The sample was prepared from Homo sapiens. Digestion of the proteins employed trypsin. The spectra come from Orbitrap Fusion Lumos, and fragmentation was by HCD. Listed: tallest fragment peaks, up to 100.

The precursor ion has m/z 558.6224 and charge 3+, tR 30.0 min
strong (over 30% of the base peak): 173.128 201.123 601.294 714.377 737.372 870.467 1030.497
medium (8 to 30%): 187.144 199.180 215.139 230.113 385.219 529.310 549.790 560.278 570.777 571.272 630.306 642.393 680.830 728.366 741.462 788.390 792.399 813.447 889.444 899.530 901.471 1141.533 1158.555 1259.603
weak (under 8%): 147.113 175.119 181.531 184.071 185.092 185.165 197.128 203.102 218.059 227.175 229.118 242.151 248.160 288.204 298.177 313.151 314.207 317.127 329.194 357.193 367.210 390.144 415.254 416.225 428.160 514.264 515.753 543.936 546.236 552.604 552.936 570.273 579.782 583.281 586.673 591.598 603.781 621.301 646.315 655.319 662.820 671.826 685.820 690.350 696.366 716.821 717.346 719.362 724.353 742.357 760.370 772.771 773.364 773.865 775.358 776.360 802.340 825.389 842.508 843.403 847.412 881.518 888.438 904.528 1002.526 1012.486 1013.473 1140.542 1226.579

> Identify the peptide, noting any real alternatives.
* SLLTTQC[+57.0215]GVISEHTK, probability 99%

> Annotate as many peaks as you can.
* 147.113 = y1
* 173.128 = a2
* 185.092 = internal-TT-H2O
* 187.144 = internal-LT-CO
* 197.128 = internal-LT-H2O
* 199.180 = internal-LL-CO
* 201.123 = b2
* 203.102 = internal-TT
* 215.139 = internal-LT
* 218.059 = internal-C[+57.0215]G
* 227.175 = internal-LL
* 230.113 = internal-TQ
* 248.160 = y2
* 314.207 = b3
* 317.127 = internal-C[+57.0215]GV
* 367.210 = y3-H2O
* 385.219 = y3
* 390.144 = internal-TQC[+57.0215]
* 415.254 = b4
* 514.264 = y4
* 515.753 = y9^2+
* 570.777 = y10-H2O^2+
* 571.272 = y10-NH3^2+
* 579.782 = y10^2+
* 583.281 = y5-H2O
* 601.294 = y5
* 621.301 = y11-H2O^2+
* 630.306 = y11^2+
* 671.826 = y12-H2O^2+
* 680.830 = y12^2+
* 696.366 = y6-H2O
* 714.377 = y6
* 728.366 = y13-H2O^2+
* 737.372 = y13^2+
* 813.447 = y7
* 843.403 = b8-H2O
* 870.467 = y8
* 1012.486 = y9-H2O
* 1013.473 = y9-NH3
* 1030.497 = y9
* 1140.542 = y10-H2O
* 1141.533 = y10-NH3
* 1158.555 = y10
* 1259.603 = y11

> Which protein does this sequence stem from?
Ataxin-7-like protein 3 (ATXN7L3, Q14CW9), residues 203 to 217.

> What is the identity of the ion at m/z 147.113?
At m/z 147.113: y1, corresponding to the last residue (K), charge 1+.

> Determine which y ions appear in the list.
y1, y2, y3, y4, y5, y6, y7, y8, y9, y10, y11, y12 and y13.

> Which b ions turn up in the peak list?
b2, b3 and b4.